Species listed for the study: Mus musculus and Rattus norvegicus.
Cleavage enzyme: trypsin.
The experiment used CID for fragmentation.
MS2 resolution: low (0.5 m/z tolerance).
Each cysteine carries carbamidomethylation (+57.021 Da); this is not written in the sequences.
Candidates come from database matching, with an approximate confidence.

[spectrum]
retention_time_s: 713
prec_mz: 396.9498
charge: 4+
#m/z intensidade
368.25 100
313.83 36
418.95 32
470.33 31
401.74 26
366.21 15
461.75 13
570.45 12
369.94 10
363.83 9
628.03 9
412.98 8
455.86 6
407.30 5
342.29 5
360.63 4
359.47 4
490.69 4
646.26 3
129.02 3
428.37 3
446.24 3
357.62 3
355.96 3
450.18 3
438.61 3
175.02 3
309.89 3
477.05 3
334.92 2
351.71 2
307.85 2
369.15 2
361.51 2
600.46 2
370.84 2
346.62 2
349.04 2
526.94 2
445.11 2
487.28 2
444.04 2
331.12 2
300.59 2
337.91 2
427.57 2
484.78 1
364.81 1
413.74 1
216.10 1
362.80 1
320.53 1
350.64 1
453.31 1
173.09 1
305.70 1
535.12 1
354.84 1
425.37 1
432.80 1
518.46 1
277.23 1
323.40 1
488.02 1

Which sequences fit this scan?
* DSKDSLHANTANRR (0.99)

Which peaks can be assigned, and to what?
313.83 (y_8(3+)); 366.21 (y_6(2+)); 401.74 (y_7(2+)); 446.24 (b_4); 470.33 (y_8(2+)); 570.45 (y_10(2+)); 628.03 (y_11(2+) or b_12(2+)); 646.26 (b_6)

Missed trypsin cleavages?
After K3 and R13; 2 in total.

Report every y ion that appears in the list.
y6, y7, y8 and y10.